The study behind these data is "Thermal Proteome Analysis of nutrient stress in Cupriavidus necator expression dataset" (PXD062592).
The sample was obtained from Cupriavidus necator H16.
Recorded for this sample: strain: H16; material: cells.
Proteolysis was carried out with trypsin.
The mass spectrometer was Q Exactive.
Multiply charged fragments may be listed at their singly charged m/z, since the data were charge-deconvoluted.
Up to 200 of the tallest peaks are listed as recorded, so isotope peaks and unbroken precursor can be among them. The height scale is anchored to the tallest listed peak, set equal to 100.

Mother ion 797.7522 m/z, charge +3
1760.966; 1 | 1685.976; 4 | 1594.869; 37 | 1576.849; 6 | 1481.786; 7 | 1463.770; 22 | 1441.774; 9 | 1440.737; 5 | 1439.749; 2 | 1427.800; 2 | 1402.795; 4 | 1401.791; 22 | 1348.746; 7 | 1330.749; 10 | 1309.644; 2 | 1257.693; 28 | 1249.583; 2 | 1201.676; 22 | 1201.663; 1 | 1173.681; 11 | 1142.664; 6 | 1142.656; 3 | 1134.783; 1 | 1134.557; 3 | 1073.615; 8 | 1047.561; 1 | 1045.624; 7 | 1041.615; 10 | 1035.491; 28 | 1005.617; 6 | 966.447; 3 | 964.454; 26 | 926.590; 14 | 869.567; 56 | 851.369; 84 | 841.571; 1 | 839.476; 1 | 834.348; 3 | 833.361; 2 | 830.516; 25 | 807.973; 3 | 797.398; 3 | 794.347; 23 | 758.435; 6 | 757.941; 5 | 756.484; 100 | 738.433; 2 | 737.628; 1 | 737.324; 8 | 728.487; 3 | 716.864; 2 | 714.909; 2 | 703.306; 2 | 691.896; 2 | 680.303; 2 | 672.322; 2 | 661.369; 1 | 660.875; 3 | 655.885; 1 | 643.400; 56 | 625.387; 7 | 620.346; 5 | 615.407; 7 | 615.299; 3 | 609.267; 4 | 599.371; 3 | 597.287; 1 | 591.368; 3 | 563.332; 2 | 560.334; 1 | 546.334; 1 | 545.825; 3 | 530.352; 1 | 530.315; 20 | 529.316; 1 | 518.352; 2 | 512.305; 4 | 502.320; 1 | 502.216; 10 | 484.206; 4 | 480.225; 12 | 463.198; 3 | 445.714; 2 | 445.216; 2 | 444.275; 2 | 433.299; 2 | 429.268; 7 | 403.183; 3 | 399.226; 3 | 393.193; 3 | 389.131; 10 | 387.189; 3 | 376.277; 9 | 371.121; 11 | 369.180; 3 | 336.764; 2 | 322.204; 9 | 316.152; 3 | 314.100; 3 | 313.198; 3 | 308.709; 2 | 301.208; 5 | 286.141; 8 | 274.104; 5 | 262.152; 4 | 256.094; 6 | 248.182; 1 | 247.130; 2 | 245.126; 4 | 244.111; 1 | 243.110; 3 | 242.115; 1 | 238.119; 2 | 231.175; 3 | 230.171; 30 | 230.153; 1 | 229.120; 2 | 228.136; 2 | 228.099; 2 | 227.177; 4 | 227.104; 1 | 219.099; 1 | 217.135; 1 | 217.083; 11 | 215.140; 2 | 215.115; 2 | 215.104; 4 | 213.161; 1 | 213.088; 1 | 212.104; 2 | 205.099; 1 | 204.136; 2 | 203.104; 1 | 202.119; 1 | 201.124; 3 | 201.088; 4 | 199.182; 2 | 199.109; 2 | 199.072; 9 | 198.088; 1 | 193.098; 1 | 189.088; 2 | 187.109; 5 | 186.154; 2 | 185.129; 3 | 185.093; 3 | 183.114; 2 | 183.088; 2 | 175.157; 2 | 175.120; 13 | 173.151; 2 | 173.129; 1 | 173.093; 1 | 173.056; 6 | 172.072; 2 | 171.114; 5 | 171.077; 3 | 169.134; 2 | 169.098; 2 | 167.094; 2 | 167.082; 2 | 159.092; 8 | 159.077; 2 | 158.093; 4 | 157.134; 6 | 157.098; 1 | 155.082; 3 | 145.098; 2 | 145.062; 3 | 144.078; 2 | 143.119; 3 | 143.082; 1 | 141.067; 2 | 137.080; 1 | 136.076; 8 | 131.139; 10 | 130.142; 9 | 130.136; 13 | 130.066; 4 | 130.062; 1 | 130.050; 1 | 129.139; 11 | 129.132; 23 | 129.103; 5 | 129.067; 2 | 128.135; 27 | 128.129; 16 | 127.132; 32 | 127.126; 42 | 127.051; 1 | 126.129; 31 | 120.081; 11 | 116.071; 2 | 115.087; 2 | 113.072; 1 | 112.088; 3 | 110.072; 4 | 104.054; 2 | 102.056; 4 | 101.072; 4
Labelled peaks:
* 175.12 = y1 +R
* 262.15 = y2 +S
* 393.19 = y3 +M
* 480.23 = y4 +S
* 609.27 = y5 +E
* 680.30 = y6 +A
* 737.32 = y7 +G
* 794.35 = y8 +G
* 851.37 = y9 +G
* 964.45 = y10 +I
* 1035.49 = y11 +A
* 1134.56 = y12 +V
* 1249.58 = y13 +D
* 301.21 = b1 +(+229.16)-A
* 429.27 = b2 +Q
* 530.32 = b3 +T
* 643.40 = b4 +I
* 756.48 = b5 +L
* 869.57 = b6 +L
* 926.59 = b7 +G
* 1041.62 = b8 +D
* 1142.66 = b9 +T
* 1257.69 = b10 +D
* 1427.80 = b12 +VA
* 158.09 = y1-NH3
* 245.13 = y2-NH3
* 463.20 = y4-NH3
* 833.36 = y9-H2O
* 834.35 = y9-NH3
* 512.31 = b3-H2O
* 625.39 = b4-H2O
* 502.32 = a3
* 615.41 = a4
* 728.49 = a5
* 841.57 = a6
* 129.07 = int(GA)
* 143.12 = int(LG-CO)
* 145.06 = int(GD-CO)
* 157.13 = int(AI-CO)
* 171.11 = int(LG)
* 172.07 = int(GGG)
* 173.06 = int(GD)
* 173.09 = int(AE-CO)
* 185.13 = int(AI)
* 187.11 = int(DV-CO)
* 189.09 = int(DT-CO)
* 199.07 = int(DT-H2O)
* 199.18 = int(IL-CO)
* 201.09 = int(AE)
* 215.10 = int(DV)
* 215.14 = int(TI)
* 217.08 = int(DT)
* 227.18 = int(IL)
* 228.14 = int(IGG)
* 243.11 = int(GGGA)
* 256.09 = int(GDT-H2O)
* 274.10 = int(GDT)
* 286.14 = int(LGD)
* 316.15 = int(TDV)
* 387.19 = int(LGDT)
* 389.13 = int(GDTD)
* 399.23 = int(LLGD)
* 101.07 = Imm-Q
* 102.06 = Imm-E
* 104.05 = Imm-M
* 112.09 = Imm-R-NH3
* 230.17 = tag ion
* 126.13 = reporter ion
* 127.13 = reporter ion
* 127.13 = reporter ion
* 128.13 = reporter ion
* 128.14 = reporter ion
* 129.13 = reporter ion
* 129.14 = reporter ion
* 130.14 = reporter ion
* 130.14 = reporter ion
* 131.14 = reporter ion
* 231.18 = tag ion M+1
* 244.11 = int(GGGA) M+1
Putative peptide: (+229.16)-AQTILLGDTDVAIGGGAESMSR
Probability: 0.99
Also possible: none close
Formula: C97[13C]4H172N27[15N]O36S
Mass error: +1.4 ppm
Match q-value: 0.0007
Organism: Cupriavidus necator
Precursor neutral mass: 2390.235 Da
Termini: one end was not made by the enzyme
Order not fixed by the main ion series: none